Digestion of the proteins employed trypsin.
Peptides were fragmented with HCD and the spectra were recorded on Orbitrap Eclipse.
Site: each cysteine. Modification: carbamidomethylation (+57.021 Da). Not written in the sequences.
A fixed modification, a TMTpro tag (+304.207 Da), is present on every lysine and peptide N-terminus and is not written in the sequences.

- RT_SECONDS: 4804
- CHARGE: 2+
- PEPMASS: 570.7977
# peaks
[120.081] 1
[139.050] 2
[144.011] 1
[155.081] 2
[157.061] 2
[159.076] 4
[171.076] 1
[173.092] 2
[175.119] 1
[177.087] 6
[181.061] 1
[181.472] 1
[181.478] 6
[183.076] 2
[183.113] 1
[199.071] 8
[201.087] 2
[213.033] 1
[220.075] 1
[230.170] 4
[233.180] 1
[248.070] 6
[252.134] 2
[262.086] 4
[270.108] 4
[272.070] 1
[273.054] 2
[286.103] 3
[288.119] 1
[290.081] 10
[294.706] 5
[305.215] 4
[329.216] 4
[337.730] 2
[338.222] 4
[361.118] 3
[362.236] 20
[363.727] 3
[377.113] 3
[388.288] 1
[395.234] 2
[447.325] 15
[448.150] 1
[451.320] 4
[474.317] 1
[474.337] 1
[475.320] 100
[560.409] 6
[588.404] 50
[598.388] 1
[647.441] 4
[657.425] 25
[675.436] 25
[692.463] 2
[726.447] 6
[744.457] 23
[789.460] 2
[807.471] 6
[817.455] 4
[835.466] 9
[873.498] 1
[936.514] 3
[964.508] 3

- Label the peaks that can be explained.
  y2 at 177.09, b1 at 362.24, b2 at 475.32, b3 at 588.40, b4 at 675.44, b5 at 835.47, b6 at 964.51, y2-H2O at 159.08, y3-H2O at 288.12, y4-H2O at 448.15, b4-H2O at 657.43, b5-H2O at 817.46, a2 at 447.33, a3 at 560.41, a4 at 647.44, a5 at 807.47, a6 at 936.51, internal EA-CO at 173.09, internal EA-H2O at 183.08, internal EA at 201.09, internal SC-CO at 220.08, internal SC at 248.07, internal CE-CO at 262.09, internal CE-H2O at 272.07, internal CE at 290.08, internal CEA at 361.12, internal SCE at 377.11, intact tag at 305.22

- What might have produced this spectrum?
  GILSCEAS - 0.99